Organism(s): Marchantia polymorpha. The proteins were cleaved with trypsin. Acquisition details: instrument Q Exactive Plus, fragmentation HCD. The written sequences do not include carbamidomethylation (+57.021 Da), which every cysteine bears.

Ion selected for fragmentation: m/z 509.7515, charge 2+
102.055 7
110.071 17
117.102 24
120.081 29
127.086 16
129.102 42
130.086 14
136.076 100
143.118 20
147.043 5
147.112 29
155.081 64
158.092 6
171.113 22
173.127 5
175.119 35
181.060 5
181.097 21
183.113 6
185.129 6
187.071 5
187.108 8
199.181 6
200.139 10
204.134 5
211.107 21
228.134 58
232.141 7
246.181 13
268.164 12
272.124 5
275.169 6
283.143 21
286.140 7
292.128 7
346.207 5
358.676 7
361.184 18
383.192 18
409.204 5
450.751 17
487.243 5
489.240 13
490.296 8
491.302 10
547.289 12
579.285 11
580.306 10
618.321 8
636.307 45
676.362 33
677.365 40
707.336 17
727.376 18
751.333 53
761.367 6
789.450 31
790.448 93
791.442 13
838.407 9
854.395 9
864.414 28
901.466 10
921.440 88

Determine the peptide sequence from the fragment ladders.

The neutral mass is 1017.488 Da for the 2+ precursor at m/z 509.7515.

The y series is read from the C-terminus and starts from water plus a proton (19.018):
y1 175.119: +156.101 = R
y? 361.184: +186.065 = tentatively W, or A + D, or E + G, order unknown
y? 489.240: +128.056 = Q
y? 636.307: +147.067 = F
y? 751.333: +115.026 = D
y? 864.414: +113.081 = L/I
y? 921.440: +57.026 = G
Remainder from the last y ion to MH+: 97.06 = P

Take a proton (1.007) as the start and read the b series from the N-terminus:
b2 155.081: +154.074 = tentatively G + P, order unknown
b3 268.164: +113.083 = L/I
b4 383.192: +115.028 = D

Together the steps give PGLDFQ[186.065]R, with each open stretch written as its mass. Each L may be isoleucine.

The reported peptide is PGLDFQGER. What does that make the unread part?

186.065 Da is GE, whose residues add up to 186.064.
Whole peptide: calculated 1017.488 Da, measured 1017.488.

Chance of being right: 0.99
Annotated peaks: E immonium 102.055, F immonium 120.081, a2 127.086, b2 155.081, y1-NH3 158.092, y1 175.119, b3 268.164, internal GLD 286.140, y3 361.184, b4 383.192, y4 489.240, y5 636.307, y6 751.333, y7 864.414, y8 921.440